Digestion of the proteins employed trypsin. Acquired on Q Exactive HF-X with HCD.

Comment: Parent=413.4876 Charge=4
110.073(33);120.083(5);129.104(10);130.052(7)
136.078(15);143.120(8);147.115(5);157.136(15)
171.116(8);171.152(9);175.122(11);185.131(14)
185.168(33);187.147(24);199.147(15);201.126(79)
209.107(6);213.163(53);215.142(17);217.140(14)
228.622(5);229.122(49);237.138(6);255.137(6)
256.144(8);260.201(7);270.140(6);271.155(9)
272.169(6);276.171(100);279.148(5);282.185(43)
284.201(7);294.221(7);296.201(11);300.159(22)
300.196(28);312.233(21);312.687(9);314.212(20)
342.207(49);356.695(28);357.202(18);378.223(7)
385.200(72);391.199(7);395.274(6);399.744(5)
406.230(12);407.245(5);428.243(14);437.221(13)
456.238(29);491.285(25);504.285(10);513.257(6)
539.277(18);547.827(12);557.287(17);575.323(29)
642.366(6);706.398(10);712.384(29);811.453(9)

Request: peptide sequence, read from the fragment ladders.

Precursor at m/z 413.4876 and 4+, hence neutral mass 1649.921 Da.

y ladder from the C-terminus, baseline water + proton = 19.018:
y1 175.122: +156.104 = R
y2 276.171: +101.049 = T
y3 391.199: +115.028 = D
y4 504.285: +113.086 = L/I
y5 575.323: +71.038 = A
y6 712.384: +137.061 = H
y7 811.453: +99.069 = V
Gap between the last y ion and the whole peptide (MH+): 839.48 = an unread stretch

b ladder from the N-terminus, baseline proton = 1.007:
b2 271.155: +270.148 = possibly N + R (order not shown)
b3 385.200: +114.045 = N
b4 456.238: +71.038 = A
b5 557.287: +101.049 = T

Across the two ladders, b 557.287 to the complement of y 811.453: 283.20 = an unread stretch

That gives {270.148}NAT{283.20}VHALDTR; these steps do not settle the rest. Mass does not tell L from I, so L stands for either.

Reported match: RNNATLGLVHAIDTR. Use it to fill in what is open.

Gap 270.148 -> RN (270.144)
Gap 283.20 -> LGL (283.190)
The whole peptide comes to 1649.896 Da, against 1649.921 measured.

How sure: very high
Fragment matches: 276.17 is y2; 201.13 is internal-ID-CO; 385.20 is b3; 213.16 is internal-LV; 229.12 is internal-ID; 110.07 is imm. H; 185.17 is internal-LV-CO; 575.32 is y5; 456.24 is b4; 712.38 is y6; 356.70 is y6++; 491.29 is y9++; 187.15 is internal-TL-CO; 300.16 is internal-AID; 539.28 is b5-H2O; 357.20 is a3; 557.29 is b5; 215.14 is internal-TL; 157.14 is internal-AI-CO; 428.24 is a4; 185.13 is internal-AI; 437.22 is internal-HAID; 406.23 is y7++; 547.83 is y10++; 175.12 is y1; 504.29 is y4; 271.16 is b2; 811.45 is y7; 143.12 is internal-LG-CO; 171.12 is internal-LG; 284.20 is internal-LGL; 391.20 is y3; 209.11 is internal-HA; 270.14 is b5-H2O++; 237.14 is internal-VH; 228.62 is b4++; 407.25 is internal-GLVH; 279.15 is b5++